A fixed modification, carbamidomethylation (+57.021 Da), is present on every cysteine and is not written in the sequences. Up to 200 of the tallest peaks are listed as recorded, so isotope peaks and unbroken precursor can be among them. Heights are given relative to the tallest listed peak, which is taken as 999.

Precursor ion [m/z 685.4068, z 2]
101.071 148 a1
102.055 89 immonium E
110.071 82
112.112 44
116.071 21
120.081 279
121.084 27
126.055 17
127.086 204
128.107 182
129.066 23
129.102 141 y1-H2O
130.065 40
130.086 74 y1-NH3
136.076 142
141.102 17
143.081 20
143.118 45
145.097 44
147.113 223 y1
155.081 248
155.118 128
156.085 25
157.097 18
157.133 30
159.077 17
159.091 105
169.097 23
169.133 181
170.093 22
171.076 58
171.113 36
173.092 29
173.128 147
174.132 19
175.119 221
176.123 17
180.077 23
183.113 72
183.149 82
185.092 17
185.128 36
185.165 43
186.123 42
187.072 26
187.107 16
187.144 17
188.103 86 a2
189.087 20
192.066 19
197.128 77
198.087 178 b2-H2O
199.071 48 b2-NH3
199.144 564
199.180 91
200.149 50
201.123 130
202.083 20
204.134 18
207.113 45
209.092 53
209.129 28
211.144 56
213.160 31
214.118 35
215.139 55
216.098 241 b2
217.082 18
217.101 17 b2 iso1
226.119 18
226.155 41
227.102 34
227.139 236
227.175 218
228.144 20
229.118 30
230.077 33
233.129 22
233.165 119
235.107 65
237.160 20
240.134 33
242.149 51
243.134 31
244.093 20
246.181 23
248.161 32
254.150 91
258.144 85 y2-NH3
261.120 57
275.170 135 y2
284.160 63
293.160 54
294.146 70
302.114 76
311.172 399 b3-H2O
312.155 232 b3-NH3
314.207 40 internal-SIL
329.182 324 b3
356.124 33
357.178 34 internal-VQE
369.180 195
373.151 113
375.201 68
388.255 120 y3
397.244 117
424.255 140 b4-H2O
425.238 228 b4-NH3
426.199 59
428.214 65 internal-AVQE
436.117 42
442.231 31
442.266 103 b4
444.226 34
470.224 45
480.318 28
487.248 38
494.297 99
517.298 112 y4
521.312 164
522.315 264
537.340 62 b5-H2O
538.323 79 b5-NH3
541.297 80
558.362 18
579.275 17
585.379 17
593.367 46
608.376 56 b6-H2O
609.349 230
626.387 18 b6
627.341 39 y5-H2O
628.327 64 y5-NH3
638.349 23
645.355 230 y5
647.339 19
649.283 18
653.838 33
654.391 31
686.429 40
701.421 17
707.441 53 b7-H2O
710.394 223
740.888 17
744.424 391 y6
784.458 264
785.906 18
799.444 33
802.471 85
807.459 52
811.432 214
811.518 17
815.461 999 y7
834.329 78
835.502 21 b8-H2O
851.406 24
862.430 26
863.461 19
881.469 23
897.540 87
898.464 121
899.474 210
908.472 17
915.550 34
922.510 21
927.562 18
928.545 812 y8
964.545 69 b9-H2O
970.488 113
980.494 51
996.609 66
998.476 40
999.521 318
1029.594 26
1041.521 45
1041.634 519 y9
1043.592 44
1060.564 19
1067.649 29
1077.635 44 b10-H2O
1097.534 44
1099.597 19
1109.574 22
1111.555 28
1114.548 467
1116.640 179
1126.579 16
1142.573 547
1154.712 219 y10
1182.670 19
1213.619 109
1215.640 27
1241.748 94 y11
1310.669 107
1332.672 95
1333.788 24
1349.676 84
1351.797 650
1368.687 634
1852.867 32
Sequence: QSILLAVQELQK 99%
Mods: none
Calculated mass: 1368.7977 Da
Bond coverage: 11 of 11
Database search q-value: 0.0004
Neutral mass: 1368.799 Da
Order taken from the database: none

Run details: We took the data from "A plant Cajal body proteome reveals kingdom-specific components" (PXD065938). Taxon: Nicotiana benthamiana. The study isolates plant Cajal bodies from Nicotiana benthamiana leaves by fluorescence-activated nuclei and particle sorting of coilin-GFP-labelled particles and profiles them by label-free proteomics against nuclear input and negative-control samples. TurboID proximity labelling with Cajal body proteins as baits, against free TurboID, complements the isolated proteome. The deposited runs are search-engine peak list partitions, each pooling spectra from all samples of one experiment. Sample conditions: material: leaf nuclear fractions and isolated Cajal bodies; extract: fluorescence-activated sorted nuclei and particles, crosslink reversed; method: label-free, Orbitrap Exploris 480, top20 HCD; pooled peak list. For digestion, trypsin was used. Processing: isotope clusters collapsed and converted to charge 1; other peaks left as measured.